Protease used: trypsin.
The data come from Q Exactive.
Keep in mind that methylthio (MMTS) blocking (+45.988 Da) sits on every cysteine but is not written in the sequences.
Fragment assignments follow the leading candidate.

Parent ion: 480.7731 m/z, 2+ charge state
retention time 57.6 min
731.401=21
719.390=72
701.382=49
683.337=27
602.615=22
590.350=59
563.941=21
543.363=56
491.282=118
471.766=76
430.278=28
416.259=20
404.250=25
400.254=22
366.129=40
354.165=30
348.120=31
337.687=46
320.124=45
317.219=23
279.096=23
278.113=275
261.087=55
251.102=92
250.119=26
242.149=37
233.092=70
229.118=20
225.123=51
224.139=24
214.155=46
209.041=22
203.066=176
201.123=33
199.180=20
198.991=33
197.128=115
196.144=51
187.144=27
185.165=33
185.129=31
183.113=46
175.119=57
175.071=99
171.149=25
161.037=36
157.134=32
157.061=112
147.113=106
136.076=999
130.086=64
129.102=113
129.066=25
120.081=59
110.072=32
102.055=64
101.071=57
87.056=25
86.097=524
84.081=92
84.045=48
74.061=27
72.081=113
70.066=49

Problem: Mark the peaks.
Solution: 147.113 -> y1 | 317.219 -> y3 | 404.250 -> y4 | 491.282 -> y5 | 590.350 -> y6 | 719.390 -> y7 | 242.149 -> b2 | 129.102 -> y1-H2O | 130.086 -> y1-NH3 | 701.382 -> y7-H2O | 224.139 -> b2-H2O | 225.123 -> b2-NH3 | 354.165 -> b3-NH3 | 683.337 -> b7-H2O | 101.071 -> a1 | 214.155 -> a2 | 471.766 -> precursor-H2O 2+ | 72.081 -> V immonium | 84.045 -> E-H2O immonium | 84.081 -> K-NH3 immonium | 86.097 -> L/I immonium | 102.055 -> E immonium

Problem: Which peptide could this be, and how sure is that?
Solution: QLEVSSGIK (99%)

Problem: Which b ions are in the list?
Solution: b2.

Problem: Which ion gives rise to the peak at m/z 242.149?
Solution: m/z 242.149 is labelled b2, which refers to the first 2 residues (QL), charge 1+.

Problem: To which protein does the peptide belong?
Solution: 5-aminolevulinate synthase, mitochondrial (HEM1, P09950), residues 539 to 547.

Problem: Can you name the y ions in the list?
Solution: y1, y3, y4, y5, y6 and y7.